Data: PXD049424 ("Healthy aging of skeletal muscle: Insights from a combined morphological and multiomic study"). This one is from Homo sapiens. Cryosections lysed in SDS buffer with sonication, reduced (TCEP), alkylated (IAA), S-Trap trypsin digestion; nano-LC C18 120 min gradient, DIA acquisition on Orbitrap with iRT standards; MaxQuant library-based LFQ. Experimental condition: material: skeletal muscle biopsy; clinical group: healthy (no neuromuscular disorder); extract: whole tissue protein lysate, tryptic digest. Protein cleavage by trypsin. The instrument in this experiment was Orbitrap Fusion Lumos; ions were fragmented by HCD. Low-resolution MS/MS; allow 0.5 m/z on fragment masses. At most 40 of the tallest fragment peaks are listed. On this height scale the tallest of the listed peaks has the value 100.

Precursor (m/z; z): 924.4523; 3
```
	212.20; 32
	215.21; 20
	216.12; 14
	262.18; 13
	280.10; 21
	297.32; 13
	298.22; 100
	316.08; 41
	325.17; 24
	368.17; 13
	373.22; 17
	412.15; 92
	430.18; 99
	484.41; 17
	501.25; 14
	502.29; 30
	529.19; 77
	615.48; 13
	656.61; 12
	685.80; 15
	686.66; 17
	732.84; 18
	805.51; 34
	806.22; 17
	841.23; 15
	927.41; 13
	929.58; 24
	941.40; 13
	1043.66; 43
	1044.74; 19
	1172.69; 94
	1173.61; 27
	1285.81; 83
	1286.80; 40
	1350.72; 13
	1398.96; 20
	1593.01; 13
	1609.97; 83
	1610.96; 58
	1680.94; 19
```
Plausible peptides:
1. [Formyl]-DATNVGDEGGFAPNILENNEALELLK 0.90
PTMs: formylation on the N-terminus
Chemical formula: C119H187N31O45
Share of listed intensity explained: 83%
Bonds covered: 15 of 25
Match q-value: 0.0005
Taxon: Homo sapiens
Precursor neutral mass: 2770.335 Da
Order not shown by the fragments: D1-A2, G6-F11, P13-N14, N19-E20, L24-K26
Ions assigned:
* 215.21 = b2
* 298.22 = b3-H2O
* 316.08 = b3
* 373.22 = y3
* 412.15 = b4-H2O
* 430.18 = b4
* 484.41 = y4-H2O
* 501.25 = a5
* 502.29 = y4
* 529.19 = b5
* 615.48 = y5
* 686.66 = y6
* 805.51 = y14++
* 841.23 = y15++
* 927.41 = b10-NH3
* 929.58 = y8
* 1043.66 = y9
* 1044.74 = y9 iso1
* 1172.69 = y10
* 1173.61 = y10 iso1
* 1285.81 = y11
* 1286.80 = y11 iso1
* 1398.96 = y12
* 1609.97 = y14
* 1610.96 = y14 iso1
* 1680.94 = y15